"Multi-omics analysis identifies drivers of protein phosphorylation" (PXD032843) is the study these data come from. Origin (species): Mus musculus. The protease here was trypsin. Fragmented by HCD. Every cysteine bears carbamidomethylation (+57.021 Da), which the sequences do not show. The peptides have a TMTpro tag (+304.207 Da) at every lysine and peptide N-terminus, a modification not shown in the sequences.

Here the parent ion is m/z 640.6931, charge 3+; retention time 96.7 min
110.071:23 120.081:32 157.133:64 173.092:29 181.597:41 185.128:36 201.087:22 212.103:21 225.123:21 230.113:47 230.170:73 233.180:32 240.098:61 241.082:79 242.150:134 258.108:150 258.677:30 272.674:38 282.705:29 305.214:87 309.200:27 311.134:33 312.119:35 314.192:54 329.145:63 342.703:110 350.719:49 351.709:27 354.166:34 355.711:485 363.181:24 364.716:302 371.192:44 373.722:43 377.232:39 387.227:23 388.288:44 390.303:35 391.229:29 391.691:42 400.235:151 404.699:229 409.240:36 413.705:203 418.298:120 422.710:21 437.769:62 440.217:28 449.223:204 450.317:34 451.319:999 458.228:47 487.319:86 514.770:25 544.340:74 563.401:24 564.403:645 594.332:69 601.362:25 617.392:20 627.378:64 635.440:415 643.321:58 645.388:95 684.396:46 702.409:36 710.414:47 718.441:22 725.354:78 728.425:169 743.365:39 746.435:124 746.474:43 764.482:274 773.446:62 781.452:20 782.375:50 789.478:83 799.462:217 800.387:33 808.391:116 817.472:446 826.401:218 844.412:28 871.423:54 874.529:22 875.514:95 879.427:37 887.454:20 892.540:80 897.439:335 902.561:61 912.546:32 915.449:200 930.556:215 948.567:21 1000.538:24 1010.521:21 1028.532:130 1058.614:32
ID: IS(ph)GTTALQEALK
Match probability: 0.99
Mods: phosphorylation on S2 | Chemical formula: C69[13C]14H145N16[15N]4O28P | Calculated monoisotopic mass: 1919.0626 Da | Mass error: -2.7 ppm | Bonds covered: 9 of 11 | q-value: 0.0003 | Residues the ladder does not order: S2-T4
Fragment assignments:
- 157.133: internal AL-28
- 173.092: internal TA
- 185.128: internal AL
- 201.087: internal EA
- 230.113: internal QE-28
- 240.098: internal QE-18
- 242.150: internal LQ
- 258.108: internal QE
- 282.705: y2^2
- 305.214: tag ion
- 311.134: internal QEA-18
- 329.145: internal QEA
- 371.192: internal LQE
- 390.303: a1
- 418.298: b1
- 437.769: y5-18^2
- 451.319: y1
- 487.319: b2-98
- 544.340: b3-98
- 564.403: y2
- 635.440: y3
- 645.388: b4-98
- 725.354: b4-18
- 743.365: b4
- 746.435: b5-98
- 746.474: y4-18
- 764.482: y4
- 817.472: b6-98
- 826.401: b5-18
- 844.412: b5
- 874.529: y5-18
- 875.514: y5-17
- 887.454: a6
- 892.540: y5
- 897.439: b6-18
- 915.449: b6
- 930.556: b7-98
- 1000.538: a7
- 1010.521: b7-18
- 1028.532: b7
- 1058.614: b8-98